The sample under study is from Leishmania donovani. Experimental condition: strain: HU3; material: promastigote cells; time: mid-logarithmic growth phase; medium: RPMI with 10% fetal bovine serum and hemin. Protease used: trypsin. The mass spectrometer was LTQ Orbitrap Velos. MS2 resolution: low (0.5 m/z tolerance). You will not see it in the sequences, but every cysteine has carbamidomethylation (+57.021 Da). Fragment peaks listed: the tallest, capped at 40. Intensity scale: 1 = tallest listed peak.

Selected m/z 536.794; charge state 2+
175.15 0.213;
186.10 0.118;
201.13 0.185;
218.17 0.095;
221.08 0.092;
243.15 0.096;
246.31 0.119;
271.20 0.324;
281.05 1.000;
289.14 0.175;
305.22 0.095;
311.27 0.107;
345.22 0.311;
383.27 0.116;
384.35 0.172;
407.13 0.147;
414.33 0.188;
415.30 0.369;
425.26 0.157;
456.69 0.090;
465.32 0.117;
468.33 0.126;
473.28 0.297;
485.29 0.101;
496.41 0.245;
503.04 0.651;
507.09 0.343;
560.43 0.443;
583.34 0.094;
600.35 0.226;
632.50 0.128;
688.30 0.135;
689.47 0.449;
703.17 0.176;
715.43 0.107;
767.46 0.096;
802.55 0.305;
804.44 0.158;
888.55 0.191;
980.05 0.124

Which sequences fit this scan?
AAQLESQGLR - 99%

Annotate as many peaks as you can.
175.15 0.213 y1;
186.10 0.118 none;
201.13 0.185 none;
218.17 0.095 none;
221.08 0.092 none;
243.15 0.096 a3;
246.31 0.119 none;
271.20 0.324 b3;
281.05 1.000 y5 2+;
289.14 0.175 none;
305.22 0.095 none;
311.27 0.107 none;
345.22 0.311 y3;
383.27 0.116 none;
384.35 0.172 b4;
407.13 0.147 none;
414.33 0.188 none;
415.30 0.369 none;
425.26 0.157 none;
456.69 0.090 none;
465.32 0.117 none;
468.33 0.126 none;
473.28 0.297 y4;
485.29 0.101 none;
496.41 0.245 b5-NH3;
503.04 0.651 none;
507.09 0.343 none;
560.43 0.443 y5;
583.34 0.094 b6-NH3;
600.35 0.226 b6;
632.50 0.128 none;
688.30 0.135 none;
689.47 0.449 y6;
703.17 0.176 none;
715.43 0.107 none;
767.46 0.096 b8-H2O;
802.55 0.305 y7;
804.44 0.158 none;
888.55 0.191 none;
980.05 0.124 none

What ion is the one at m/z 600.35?
m/z: 600.35 | Ion: b6 | Description: the first 6 residues (AAQLES), charge 1+

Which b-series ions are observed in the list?
b3, b4 and b6.